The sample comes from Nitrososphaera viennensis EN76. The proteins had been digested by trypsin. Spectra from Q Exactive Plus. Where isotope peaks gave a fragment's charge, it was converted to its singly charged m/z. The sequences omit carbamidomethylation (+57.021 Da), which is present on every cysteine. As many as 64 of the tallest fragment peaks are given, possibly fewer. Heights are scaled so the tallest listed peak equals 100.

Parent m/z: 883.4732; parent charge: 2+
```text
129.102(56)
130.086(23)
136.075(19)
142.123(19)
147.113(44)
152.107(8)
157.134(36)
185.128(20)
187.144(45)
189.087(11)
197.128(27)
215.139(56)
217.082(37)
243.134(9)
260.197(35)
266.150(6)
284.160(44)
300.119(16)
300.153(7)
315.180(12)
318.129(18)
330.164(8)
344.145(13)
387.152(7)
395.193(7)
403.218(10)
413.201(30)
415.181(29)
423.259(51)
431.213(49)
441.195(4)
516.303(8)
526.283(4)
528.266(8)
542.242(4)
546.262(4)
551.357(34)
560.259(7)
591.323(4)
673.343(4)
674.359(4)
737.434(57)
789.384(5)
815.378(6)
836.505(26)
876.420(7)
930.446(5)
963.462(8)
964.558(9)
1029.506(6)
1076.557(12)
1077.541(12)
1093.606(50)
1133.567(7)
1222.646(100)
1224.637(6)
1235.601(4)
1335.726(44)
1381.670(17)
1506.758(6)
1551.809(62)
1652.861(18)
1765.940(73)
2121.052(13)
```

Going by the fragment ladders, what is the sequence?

The neutral mass of the precursor (m/z 883.4732, 2+) is 1764.932 Da.

y series read C-terminus first; origin at water plus a proton (19.018):
y1 147.113: +128.095 = K
y2 260.197: +113.084 = L/I
y3 423.259: +163.062 = Y
y4 551.357: +128.098 = K
y5 737.434: +186.077 = W
y6 836.505: +99.071 = V
y7 964.558: +128.053 = Q
y8 1093.606: +129.048 = E
y9 1222.646: +129.040 = E
y10 1335.726: +113.080 = L/I
y12 1551.809: +216.083 = a gap that may be D + T, or E + S (this step gives no order)
y13 1652.861: +101.052 = T
Difference between MH+ and the last y ion: 113.08 = L/I

From a start of one proton (1.007), the b ions read from the N-terminal end:
b2 215.139: +214.132 = a gap that may be L/I + T (this step gives no order)
b4 431.213: +216.074 = a gap that may be D + T, or E + S (this step gives no order)
b6 673.343: +242.130 = a gap that may be E + L/I, or K + N (this step gives no order)
b8 930.446: +257.103 = a gap that may be A + W, or C(+57.02) + P, or E + Q (this step gives no order)
b9 1029.506: +99.060 = V
b ion 1506.758: +477.252 = an unread stretch
The gap from the last b ion to the whole peptide (MH+, less water) is 241.17, which corresponds to a gap that may be K + L/I (this step gives no order)

Sequence with mass gaps: LT[216.074 Da]LEEQVWKYLK. L = Leu or Ile.

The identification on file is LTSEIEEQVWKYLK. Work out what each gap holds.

SE accounts for the 216.074 gap (calc. 216.075).
Whole peptide: calculated 1764.930 Da, measured 1764.932.

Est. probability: 99%
Peak annotations:
147.113: y1
260.197: y2
423.259: y3
551.357: y4
737.434: y5
836.505: y6
964.558: y7
1093.606: y8
1222.646: y9
1335.726: y10
1551.809: y12
1652.861: y13
215.139: b2
431.213: b4
673.343: b6
930.446: b8
1029.506: b9
1506.758: b12
129.102: y1-H2O
130.086: y1-NH3
197.128: b2-H2O
284.160: b3-H2O
413.201: b4-H2O
526.283: b5-H2O
187.144: a2
403.218: a4
1765.940: precursor
189.087: internal TS
217.082: internal SE
243.134: internal EI
300.119: internal TSE-H2O
315.180: internal WK
318.129: internal TSE
330.164: internal SEI
387.152: internal EEQ
136.075: Y immonium